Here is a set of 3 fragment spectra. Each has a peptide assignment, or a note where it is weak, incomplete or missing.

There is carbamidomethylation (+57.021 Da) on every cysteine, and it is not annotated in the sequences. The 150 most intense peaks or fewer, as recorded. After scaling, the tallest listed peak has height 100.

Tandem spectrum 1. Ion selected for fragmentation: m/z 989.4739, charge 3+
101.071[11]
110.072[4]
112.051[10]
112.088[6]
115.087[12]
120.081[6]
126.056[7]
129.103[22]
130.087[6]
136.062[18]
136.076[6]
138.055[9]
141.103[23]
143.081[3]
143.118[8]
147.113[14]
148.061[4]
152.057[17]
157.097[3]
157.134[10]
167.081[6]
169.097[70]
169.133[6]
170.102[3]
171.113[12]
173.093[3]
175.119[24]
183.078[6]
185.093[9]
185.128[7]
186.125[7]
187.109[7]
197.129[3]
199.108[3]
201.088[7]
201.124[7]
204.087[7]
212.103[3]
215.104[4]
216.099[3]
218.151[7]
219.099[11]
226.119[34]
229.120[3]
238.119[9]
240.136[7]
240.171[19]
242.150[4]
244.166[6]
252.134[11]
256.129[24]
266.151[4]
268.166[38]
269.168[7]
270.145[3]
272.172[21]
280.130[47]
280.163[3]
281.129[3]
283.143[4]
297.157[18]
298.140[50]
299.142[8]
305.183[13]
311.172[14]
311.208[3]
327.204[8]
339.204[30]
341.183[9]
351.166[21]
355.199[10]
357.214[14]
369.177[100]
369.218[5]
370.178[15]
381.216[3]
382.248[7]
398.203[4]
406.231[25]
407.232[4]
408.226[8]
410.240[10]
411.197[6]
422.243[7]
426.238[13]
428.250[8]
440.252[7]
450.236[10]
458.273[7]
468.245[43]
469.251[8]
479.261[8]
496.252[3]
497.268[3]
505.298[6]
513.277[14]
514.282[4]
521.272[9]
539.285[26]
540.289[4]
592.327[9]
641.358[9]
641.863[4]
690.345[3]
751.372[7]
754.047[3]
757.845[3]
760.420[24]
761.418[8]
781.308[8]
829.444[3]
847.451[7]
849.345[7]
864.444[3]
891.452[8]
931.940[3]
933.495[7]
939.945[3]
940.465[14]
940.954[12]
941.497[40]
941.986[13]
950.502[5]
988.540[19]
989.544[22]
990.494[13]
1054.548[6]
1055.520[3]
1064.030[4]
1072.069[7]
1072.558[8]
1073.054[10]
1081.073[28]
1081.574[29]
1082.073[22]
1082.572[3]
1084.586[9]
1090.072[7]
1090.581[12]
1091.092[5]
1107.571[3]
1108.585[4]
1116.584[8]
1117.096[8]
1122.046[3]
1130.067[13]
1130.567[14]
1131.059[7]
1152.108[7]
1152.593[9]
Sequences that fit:
1. [+42.0106]-ASPAVAAPQANGVTT[+79.9663]LS[+79.9663]RPQSPASVTSAK - 0.25
2. [+42.0106]-ASPAVAAPQANGVT[+79.9663]TLS[+79.9663]RPQSPASVTSAK - 0.20
3. [+42.0106]-ASPAVAAPQANGVTTLS[+79.9663]RPQS[+79.9663]PASVTSAK - 0.20
4. [+42.0106]-ASPAVAAPQANGVTT[+79.9663]LSRPQS[+79.9663]PASVTSAK - 0.10
Fragment assignments (first sequence):
mz,ion
369.177,b4
298.140,b3
280.130,b3-H2O
468.245,b5
268.166,internal-PAV
339.204,internal-PAVA
539.285,b6
406.231,y4
256.129,internal-SPA
760.420,y8
129.103,y1-H2O
351.166,b4-H2O
297.157,internal-APQ
370.178,b4 M+1
147.113,y1
1130.567,y22-H3PO4++ M+1
1130.067,y22-H3PO4++
305.183,y3
101.071,imm(Q)
450.236,b5-H2O
355.199,internal-SPAV
410.240,internal-PAVAA
341.183,a4
592.327,y6
238.119,internal-SPA-H2O
521.272,b6-H2O
479.261,y10-H2O++
299.142,b3 M+1
469.251,internal-RPQS
761.418,y8 M+1
201.088,b2
240.136,internal-AAP
1131.059,y22-H3PO4++ M+2
218.151,y2
440.252,a5
201.124,y2-NH3
847.451,y9
269.168,internal-PAV M+1
112.088,imm(R-NH3)
411.197,internal-PQAN
130.087,y1-NH3
1054.548,y11-H2O
183.078,b2-H2O
505.298,y5
407.232,y4 M+1
540.289,b6 M+1
242.150,internal-AVA
829.444,y9-H2O
270.145,a3
173.093,a2

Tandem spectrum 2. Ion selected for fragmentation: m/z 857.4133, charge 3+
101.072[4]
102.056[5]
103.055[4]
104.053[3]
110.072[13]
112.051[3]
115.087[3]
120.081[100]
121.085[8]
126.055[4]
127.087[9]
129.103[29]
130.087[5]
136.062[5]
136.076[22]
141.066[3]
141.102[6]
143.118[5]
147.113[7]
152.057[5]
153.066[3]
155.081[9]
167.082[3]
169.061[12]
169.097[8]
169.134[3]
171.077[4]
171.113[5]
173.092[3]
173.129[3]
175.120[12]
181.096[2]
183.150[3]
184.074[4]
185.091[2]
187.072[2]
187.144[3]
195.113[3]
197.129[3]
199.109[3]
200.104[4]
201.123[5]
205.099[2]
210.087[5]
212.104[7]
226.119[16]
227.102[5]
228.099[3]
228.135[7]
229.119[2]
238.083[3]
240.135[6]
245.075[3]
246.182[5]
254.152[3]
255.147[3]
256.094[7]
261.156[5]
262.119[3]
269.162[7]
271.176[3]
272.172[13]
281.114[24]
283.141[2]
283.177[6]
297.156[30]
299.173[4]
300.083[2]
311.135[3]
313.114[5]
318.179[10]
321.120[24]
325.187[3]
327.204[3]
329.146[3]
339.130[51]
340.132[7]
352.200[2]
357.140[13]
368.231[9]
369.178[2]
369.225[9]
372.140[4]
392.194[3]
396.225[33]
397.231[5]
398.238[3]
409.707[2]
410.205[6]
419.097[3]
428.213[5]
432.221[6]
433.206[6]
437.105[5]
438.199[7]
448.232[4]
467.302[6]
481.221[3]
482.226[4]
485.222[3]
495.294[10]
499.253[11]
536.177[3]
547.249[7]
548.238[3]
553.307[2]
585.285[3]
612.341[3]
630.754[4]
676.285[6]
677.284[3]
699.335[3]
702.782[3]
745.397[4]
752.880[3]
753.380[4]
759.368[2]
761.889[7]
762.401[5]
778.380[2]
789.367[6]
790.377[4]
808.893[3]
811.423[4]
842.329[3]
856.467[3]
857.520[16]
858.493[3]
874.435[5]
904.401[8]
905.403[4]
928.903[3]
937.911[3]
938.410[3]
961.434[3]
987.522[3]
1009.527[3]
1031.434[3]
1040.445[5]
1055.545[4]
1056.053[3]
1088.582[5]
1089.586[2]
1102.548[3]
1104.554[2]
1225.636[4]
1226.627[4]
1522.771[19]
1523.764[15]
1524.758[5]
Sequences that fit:
1. [+42.0106]-S[+79.9663]GSTVPAGAVVPEAHTIETFQPPR - 0.75
2. [+42.0106]-SGS[+79.9663]TVPAGAVVPEAHTIETFQPPR - 0.20
3. [+42.0106]-SGST[+79.9663]VPAGAVVPEAHTIETFQPPR - 0.05
Fragment assignments (first sequence):
mz,ion
120.081,imm(F)
396.225,internal-PAGAV
297.156,internal-PAGA
1522.771,y13
226.119,internal-PAG
1523.764,y13 M+1
357.140,b4-H3PO4
272.172,y2
110.072,imm(H)
175.120,y1
169.061,b2-H3PO4
495.294,internal-PAGAVV
369.225,y3
121.085,imm(F) M+1
256.094,b3-H3PO4
761.889,y13++
228.135,internal-GAV
874.435,y7
1524.758,y13 M+2
102.056,imm(E)
1088.582,y9
397.231,internal-PAGAV M+1
437.105,b4-H2O
299.173,internal-AGAV
1225.636,y10
811.423,y14++
101.072,imm(Q)
200.104,internal-AGA
753.380,y13-NH3++
745.397,y6
987.522,y8
536.177,b5-H2O
255.147,y2-NH3
327.204,internal-GAVV
752.880,y13-H2O++
325.187,internal-VPAG
352.200,y3-NH3
1089.586,y9 M+1

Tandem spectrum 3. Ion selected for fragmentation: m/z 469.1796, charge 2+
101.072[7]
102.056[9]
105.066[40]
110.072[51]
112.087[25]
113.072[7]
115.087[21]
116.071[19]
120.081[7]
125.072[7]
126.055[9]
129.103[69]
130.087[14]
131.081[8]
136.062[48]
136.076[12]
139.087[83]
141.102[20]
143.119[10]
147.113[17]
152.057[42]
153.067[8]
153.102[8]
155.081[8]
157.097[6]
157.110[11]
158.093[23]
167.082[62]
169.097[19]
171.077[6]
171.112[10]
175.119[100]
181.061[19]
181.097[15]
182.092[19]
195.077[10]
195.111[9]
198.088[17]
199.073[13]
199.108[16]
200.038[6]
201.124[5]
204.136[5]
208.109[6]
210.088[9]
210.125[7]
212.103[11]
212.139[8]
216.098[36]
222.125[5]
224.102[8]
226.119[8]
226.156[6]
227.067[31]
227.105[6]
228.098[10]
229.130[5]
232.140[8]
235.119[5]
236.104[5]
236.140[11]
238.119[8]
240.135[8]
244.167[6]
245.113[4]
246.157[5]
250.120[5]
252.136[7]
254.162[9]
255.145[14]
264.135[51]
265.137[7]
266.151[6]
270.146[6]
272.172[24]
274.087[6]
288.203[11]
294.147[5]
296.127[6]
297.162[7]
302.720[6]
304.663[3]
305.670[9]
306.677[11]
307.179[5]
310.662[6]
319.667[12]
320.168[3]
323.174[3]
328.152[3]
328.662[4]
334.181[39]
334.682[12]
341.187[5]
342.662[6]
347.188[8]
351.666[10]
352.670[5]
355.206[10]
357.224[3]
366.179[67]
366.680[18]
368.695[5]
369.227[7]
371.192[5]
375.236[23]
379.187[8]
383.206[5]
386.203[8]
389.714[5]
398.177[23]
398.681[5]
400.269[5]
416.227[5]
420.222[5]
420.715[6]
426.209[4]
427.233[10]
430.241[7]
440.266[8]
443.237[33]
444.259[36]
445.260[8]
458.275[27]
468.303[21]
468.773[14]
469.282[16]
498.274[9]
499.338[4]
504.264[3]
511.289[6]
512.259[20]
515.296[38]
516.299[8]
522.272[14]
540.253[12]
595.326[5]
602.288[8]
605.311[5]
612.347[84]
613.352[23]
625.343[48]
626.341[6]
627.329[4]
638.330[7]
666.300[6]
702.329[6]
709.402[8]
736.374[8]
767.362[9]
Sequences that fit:
1. TS[+79.9663]M[+15.9949]M[+15.9949]SLR - 0.70
2. T[+79.9663]SM[+15.9949]M[+15.9949]SLR - 0.20
Fragment assignments (first sequence):
mz,ion
175.119,y1
458.275,y4-CH4SO
112.087,imm(R-NH3)
375.236,y3
158.093,y1-NH3
522.272,y4
288.203,y2
157.110,y1-H2O
171.077,b2-H3PO4
605.311,y5-CH4SO
357.224,y3-H2O
504.264,y4-H2O

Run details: In terms of species, the sample is from Neurospora crassa. The protein sample was treated with trypsin for digestion. Which instrument? Q Exactive.